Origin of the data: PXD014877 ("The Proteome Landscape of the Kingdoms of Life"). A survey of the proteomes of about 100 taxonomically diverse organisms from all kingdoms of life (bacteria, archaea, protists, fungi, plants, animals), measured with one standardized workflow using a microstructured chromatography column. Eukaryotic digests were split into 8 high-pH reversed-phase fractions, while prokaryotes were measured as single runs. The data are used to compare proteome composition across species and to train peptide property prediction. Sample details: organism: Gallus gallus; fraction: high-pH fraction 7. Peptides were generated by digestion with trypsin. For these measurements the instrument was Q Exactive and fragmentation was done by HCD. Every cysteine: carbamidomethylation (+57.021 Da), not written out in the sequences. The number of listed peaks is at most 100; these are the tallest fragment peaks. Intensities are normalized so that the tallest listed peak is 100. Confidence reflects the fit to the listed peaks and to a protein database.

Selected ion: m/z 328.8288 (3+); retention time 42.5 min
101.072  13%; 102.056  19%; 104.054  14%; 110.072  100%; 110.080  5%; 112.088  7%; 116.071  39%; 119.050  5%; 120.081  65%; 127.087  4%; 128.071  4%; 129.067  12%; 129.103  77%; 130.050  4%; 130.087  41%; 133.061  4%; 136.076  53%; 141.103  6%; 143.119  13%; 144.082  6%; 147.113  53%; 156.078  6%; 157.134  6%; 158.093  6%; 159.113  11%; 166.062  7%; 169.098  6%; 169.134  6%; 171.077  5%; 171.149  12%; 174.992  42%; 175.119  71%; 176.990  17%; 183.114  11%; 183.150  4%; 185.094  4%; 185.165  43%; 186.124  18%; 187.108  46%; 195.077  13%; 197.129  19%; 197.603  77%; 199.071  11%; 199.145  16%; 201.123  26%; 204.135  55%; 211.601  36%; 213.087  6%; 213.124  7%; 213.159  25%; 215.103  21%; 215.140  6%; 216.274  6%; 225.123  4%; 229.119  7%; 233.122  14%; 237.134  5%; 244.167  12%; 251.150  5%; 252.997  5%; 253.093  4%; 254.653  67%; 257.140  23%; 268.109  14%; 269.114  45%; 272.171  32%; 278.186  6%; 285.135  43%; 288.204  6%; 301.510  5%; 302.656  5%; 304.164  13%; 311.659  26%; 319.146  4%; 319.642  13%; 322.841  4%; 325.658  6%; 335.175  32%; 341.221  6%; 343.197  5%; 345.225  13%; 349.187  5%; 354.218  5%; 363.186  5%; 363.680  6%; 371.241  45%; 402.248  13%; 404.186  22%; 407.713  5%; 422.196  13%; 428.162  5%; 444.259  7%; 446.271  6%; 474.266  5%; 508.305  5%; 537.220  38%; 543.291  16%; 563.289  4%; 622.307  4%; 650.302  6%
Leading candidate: HFHDIMGK (99%)
Modified residues: none | Chemical formula: C44H65N13O11S | Calculated mass: 983.4647 Da | Share of listed intensity explained: 41% | Bonds covered: 6 of 7 | Specificity: one end was not made by the enzyme | Residues whose order the peaks leave open: H1-F2
Assigned peaks:
H immonium	110.072
y1-H2O	129.103
F immonium	120.081
y2	204.135
y1	147.113
y2-NH3	187.108
b4 2+	269.114
b2	285.135
y1-NH3	130.087
b4	537.220
b3 2+	211.601
y3	335.175
a2	257.140
b3-H2O	404.186
y2-H2O	186.124
M immonium	104.054
b3	422.196
b5 2+	325.658
b5	650.302
a5	622.307
y5	563.289